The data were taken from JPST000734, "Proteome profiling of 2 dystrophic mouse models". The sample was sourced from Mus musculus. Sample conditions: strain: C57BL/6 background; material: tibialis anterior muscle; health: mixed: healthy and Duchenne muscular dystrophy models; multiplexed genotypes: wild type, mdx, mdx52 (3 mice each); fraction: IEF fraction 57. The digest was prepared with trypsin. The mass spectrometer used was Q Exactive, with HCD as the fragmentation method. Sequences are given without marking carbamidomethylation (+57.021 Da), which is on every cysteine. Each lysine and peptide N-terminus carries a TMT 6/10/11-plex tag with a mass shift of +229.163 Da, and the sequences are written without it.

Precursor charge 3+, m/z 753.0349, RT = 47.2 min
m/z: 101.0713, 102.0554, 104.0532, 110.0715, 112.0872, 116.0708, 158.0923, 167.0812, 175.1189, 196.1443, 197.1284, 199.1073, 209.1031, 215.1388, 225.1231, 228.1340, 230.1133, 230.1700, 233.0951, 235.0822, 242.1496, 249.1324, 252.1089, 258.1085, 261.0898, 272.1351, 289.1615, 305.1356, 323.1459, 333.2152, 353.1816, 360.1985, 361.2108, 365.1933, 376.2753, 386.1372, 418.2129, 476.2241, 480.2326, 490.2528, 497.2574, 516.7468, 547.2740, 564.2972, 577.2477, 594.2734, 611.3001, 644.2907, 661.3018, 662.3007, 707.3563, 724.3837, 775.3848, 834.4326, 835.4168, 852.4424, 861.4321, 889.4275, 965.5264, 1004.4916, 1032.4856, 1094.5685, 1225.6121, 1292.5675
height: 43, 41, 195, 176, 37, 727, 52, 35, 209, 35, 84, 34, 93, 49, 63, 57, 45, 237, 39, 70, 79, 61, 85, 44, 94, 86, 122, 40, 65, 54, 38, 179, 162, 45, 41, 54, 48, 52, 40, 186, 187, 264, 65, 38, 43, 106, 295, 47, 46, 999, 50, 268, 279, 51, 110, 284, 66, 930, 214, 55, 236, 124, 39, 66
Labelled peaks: 175.1189 -> y1, 289.1615 -> y2, 360.1985 -> y3, 497.2574 -> y4, 249.1324 -> y4^2, 611.3001 -> y5, 724.3837 -> y6, 852.4424 -> y7, 965.5264 -> y8, 1094.5685 -> y9, 1225.6121 -> y10, 361.2108 -> b1, 490.2528 -> b2, 547.2740 -> b3, 662.3007 -> b4, 775.3848 -> b5, 889.4275 -> b6, 1032.4856 -> b7, 1292.5675 -> b9, 158.0923 -> y1-NH3, 272.1351 -> y2-NH3, 480.2326 -> y4-NH3, 594.2734 -> y5-NH3, 707.3563 -> y6-NH3, 835.4168 -> y7-NH3, 418.2129 -> y7-NH3^2, 644.2907 -> b4-H2O, 333.2152 -> a1, 861.4321 -> a6, 1004.4916 -> a7, 209.1031 -> int HA, 228.1340 -> int LN, 230.1133 -> int NE[Methyl]-CO, 233.0951 -> int ME-CO, 242.1496 -> int IQ, 252.1089 -> int NH, 258.1085 -> int NE[Methyl], 261.0898 -> int ME, 323.1459 -> int NHA, 365.1933 -> int LNH, 101.0713 -> imm Q, 102.0554 -> imm E, 104.0532 -> imm M, 110.0715 -> imm H, 112.0872 -> imm R-NH3, 230.1700 -> intact tag
Interpretation: MEGDLNE[Methyl]MEIQLNHANR - highly likely
Precursor error: -0.1 ppm; Residues whose order the peaks leave open: none